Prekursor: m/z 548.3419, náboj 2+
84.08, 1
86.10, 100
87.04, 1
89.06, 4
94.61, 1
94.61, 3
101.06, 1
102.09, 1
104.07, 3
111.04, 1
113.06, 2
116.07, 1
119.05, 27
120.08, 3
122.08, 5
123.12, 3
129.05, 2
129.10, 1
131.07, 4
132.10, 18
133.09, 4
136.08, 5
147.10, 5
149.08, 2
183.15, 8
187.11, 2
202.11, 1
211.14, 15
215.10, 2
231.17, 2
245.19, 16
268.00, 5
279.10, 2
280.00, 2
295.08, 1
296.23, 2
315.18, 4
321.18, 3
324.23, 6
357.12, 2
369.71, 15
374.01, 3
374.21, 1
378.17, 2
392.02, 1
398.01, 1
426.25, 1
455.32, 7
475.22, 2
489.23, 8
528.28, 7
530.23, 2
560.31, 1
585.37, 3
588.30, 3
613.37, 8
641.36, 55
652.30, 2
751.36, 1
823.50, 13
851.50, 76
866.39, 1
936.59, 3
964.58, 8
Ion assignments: y1 = 132.10, y2 = 245.19, y4 = 455.32, b4 = 528.28, b5 = 641.36, b5^2 = 321.18, b6^2 = 369.71, b7 = 851.50, b7^2 = 426.25, b8 = 964.58, a5 = 613.37, a7 = 823.50, a8 = 936.59, IP-28 internal = 183.15, IP internal = 211.14, LIP internal = 324.23, immonium L/I = 86.10
Sequence: REELIPLIL
How sure: almost certain
Chemical formula: C51H90N12O14 | Precursor error: -0.6 ppm | Share of listed intensity explained: 72% | From protein: RAB11-binding protein RELCH (RELCH, Q9P260) | Protein positions: 539-547 | Stretches of unproven order: R1-L4

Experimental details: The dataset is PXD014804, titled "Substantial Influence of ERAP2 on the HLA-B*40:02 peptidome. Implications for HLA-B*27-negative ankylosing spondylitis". Source species: Homo sapiens. Sample conditions: strain: HMy2.C1R transfected with HLA-B*40:02; material: B lymphoblastoid cells; extract: HLA class I-bound peptides (W6/32 immunoaffinity, acid elution). Keep in mind that nobody digested this sample with a protease before measuring it. Measured on Q Exactive (HCD).